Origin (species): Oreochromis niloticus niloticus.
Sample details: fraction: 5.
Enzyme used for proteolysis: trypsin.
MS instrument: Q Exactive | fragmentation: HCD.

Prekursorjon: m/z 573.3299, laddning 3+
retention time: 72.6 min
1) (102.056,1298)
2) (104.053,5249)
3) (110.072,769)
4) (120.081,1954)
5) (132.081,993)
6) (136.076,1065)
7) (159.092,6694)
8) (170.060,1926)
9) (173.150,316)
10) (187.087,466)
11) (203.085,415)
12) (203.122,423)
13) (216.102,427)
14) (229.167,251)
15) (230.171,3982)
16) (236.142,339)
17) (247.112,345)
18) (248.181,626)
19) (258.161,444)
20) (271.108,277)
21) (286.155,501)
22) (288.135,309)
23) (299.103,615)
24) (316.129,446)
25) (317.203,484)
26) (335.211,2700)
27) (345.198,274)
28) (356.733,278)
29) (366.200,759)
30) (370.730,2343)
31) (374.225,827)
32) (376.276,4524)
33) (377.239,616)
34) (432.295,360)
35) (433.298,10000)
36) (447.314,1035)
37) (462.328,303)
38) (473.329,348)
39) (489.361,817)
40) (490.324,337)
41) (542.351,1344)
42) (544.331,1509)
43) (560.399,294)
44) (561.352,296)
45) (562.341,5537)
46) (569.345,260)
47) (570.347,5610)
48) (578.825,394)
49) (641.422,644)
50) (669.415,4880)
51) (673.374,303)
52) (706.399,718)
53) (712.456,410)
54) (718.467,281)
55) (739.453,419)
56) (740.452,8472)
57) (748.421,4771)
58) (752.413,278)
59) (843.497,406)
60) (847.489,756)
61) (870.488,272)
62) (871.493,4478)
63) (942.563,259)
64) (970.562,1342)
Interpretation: [TMT6plex]-SGPVVAMVWEGK[TMT6plex]
Posterior probability: 0.99
PTMs: a TMT 6/10/11-plex tag on the N-terminus and a TMT 6/10/11-plex tag on K12; Calculated mass: 1716.9639 Da; Error: +2.3 ppm; Share of listed intensity explained: 76%; Bond coverage: 10 of 11; Species: Oreochromis niloticus; Observed mass: 1716.968 Da
Explained peaks:
* 433.298 = y2
* 740.452 = b6
* 159.092 = imm(W)
* 570.347 = b4
* 562.341 = y3
* 104.053 = imm(M)
* 669.415 = b5
* 748.421 = y4
* 376.276 = y1
* 871.493 = b7
* 230.171 = intact tag
* 544.331 = y3-H2O
* 542.351 = a4
* 970.562 = b8
* 102.056 = imm(E)
* 374.225 = b2
* 366.200 = y4-NH3^2
* 847.489 = y5
* 641.422 = a5
* 286.155 = int VW
* 317.203 = b1
* 316.129 = int WE
* 258.161 = int VW-CO
* 203.085 = int AM
* 712.456 = a6
* 843.497 = a7
* 288.135 = int WE-CO
* 942.563 = a8